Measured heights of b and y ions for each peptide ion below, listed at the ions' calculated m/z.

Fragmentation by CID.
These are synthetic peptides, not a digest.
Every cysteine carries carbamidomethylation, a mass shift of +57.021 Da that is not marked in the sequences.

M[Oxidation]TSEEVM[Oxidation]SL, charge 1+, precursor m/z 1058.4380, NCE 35
366.169 5 y3
465.238 20 y4
594.280 55 y5
693.276 86 b6
723.323 17 y6
810.355 31 y7
840.311 95 b7
911.403 2 y8
927.343 100 b8

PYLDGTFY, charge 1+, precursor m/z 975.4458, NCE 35
329.150 5 y2
374.207 14 b3
487.219 4 y4
489.234 100 b4
546.256 10 b5
602.246 7 y5
647.304 29 b6
715.330 19 y6
794.372 54 b7
878.393 4 y7

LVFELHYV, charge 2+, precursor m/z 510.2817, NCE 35
213.160 26 b2
281.150 2 y2
360.228 3 b3
370.211 2 b6(2+)
404.205 14 y6(2+)
418.208 4 y3
451.742 11 b7(2+)
453.740 2 y7(2+)
489.271 5 b4
531.293 7 y4
602.355 2 b5
660.335 8 y5
739.414 2 b6
807.404 100 y6
902.477 2 b7
906.472 2 y7

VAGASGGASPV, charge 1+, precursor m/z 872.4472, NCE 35
443.225 6 b6
487.251 11 y6
500.246 6 b7
571.283 35 b8
574.283 13 y7
645.320 2 y8
658.315 100 b9
702.342 20 y9
755.368 7 b10
773.379 2 y10

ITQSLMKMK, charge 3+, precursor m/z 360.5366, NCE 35
147.113 1 y1
215.139 10 b2
325.690 1 y5(2+)
343.198 2 b3
369.206 2 y6(2+)
430.230 2 b4
433.235 34 y7(2+)
483.759 100 y8(2+)
537.289 2 y4
737.405 2 y6

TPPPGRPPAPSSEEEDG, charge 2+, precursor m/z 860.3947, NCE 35
606.336 3 b6
664.292 1 y13(2+)
712.818 4 y14(2+)
752.258 3 y7
761.344 100 y15(2+)
765.365 4 b15(2+)
809.871 15 y16(2+)
822.879 9 b16(2+)
849.311 4 y8
871.478 4 b9
1114.453 5 y11
1327.576 2 y13
1424.629 5 y14
1521.682 11 y15

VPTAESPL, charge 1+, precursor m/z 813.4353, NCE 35
229.155 2 y2
298.176 5 b3
316.187 7 y3
369.213 9 b4
498.256 46 b5
516.266 3 y5
585.288 100 b6
617.314 4 y6
682.341 8 b7
714.367 11 y7

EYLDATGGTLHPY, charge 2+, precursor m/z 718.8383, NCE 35
279.134 24 y2
293.113 11 b2
406.197 4 b3
416.193 20 y3
516.243 1 y10(2+)
521.224 6 b4
529.277 12 y4
572.785 9 y11(2+)
579.775 4 b11(2+)
592.261 15 b5
628.301 1 b12(2+)
630.325 22 y5
654.317 3 y12(2+)
687.346 32 y6
693.309 32 b6
744.367 100 y7
750.330 7 b7
807.352 7 b8
845.415 78 y8
908.400 5 b9
916.452 35 y9
1021.484 9 b10
1031.479 47 y10
1144.563 23 y11
1158.543 26 b11